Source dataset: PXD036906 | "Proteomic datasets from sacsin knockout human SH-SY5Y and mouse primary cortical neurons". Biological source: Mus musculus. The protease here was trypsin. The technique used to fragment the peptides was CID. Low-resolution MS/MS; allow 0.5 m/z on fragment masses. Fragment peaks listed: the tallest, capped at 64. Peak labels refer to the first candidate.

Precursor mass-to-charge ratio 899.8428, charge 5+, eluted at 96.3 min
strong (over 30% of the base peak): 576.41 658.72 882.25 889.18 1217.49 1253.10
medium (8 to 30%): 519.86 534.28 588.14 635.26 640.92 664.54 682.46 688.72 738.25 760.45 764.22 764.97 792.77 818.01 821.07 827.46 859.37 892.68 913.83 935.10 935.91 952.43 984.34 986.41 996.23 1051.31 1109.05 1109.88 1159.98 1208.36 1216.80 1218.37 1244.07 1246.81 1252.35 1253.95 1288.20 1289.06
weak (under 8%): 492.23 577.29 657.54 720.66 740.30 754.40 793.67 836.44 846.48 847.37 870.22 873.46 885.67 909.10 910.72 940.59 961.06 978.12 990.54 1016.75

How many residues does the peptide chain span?
The peptide is 39 residues long.

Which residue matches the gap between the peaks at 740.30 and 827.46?
The residue matching the gap of 87.16 is serine (S), residue mass 87.03.

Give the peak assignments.
  664.54 y12(2+)
  821.07 y15(2+)
  1109.05 y20(2+)
  1159.98 y21(2+)
  1217.49 y22(2+)
  1253.10 y23(2+)
  859.37 y24(3+)
  740.30 b4
  827.46 b5
  519.86 b7(2+)
  576.41 b8(2+)
  818.01 b11(2+)
  846.48 b12(2+)
  882.25 b13(2+)
  910.72 b14(2+)
  961.06 b15(2+)
  754.40 y7-17
  1288.20 y24(2+) or b33(3+)

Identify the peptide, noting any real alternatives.
(+229.16)-IHFISPNIYC(+57.02)C(+57.02)GAGTAADTDMTTQLISSNLELHSLTTGR
Posterior probability: 0.99

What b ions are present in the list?
b4, b5, b7, b8, b11, b12, b13, b14 and b15.

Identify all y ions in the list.
y12, y15, y20, y21, y22, y23 and y24.